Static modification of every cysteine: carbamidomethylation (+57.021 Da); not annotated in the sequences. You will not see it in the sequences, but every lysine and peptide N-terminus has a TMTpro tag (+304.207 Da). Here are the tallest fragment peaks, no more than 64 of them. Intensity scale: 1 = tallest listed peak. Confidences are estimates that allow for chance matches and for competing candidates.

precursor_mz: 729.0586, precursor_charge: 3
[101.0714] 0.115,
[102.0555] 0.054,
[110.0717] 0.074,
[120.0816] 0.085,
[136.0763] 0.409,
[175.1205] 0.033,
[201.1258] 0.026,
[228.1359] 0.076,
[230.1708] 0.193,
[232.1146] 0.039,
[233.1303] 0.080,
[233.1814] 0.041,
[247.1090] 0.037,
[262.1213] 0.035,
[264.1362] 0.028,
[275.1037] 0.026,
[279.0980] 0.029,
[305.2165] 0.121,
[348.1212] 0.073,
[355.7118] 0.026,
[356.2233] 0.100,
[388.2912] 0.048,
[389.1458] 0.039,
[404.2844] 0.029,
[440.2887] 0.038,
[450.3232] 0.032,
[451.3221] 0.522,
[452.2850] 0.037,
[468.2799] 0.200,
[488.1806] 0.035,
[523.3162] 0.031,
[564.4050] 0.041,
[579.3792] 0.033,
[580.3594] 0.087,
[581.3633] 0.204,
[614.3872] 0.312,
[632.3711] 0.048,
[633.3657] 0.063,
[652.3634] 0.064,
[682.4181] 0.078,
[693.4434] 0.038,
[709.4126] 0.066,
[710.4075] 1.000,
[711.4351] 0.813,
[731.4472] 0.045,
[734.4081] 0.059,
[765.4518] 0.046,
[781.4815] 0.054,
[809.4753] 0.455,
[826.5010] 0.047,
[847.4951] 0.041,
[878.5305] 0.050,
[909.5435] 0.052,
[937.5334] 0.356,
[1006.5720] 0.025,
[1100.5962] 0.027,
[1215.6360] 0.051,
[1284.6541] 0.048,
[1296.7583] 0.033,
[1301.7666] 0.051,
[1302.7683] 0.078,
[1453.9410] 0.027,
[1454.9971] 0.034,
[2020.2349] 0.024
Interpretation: YLEVQYDCVPYK
Conf.: almost certain, 99%
Molecular formula: C89[13C]14H155N17[15N]4O28S
Calculated mass: 2184.1422 Da
Precursor error: +5.4 ppm
Explained intensity: 71%
Bonds covered: 10 of 11
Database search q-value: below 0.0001
Peak assignments: imm(Q) (101.0714); imm(E) (102.0555); imm(Y) (136.0763); int VQ (228.1359); int YD (279.0980); whole tag (305.2165); y3^2+ (356.2233); a1 (440.2887); y1 (451.3221); b1 (468.2799); b2 (581.3633); y2 (614.3872); a3 (682.4181); b3 (710.4075); y3 (711.4351); a4 (781.4815); b4 (809.4753); a5 (909.5435); b5 (937.5334); b6 (1100.5962); b7 (1215.6360)

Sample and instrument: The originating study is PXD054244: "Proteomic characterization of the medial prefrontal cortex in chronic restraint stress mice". Material from Mus musculus was analysed. The sample: material: medial prefrontal cortex. The sample was digested using trypsin. The instrument in this experiment was Orbitrap Fusion Lumos.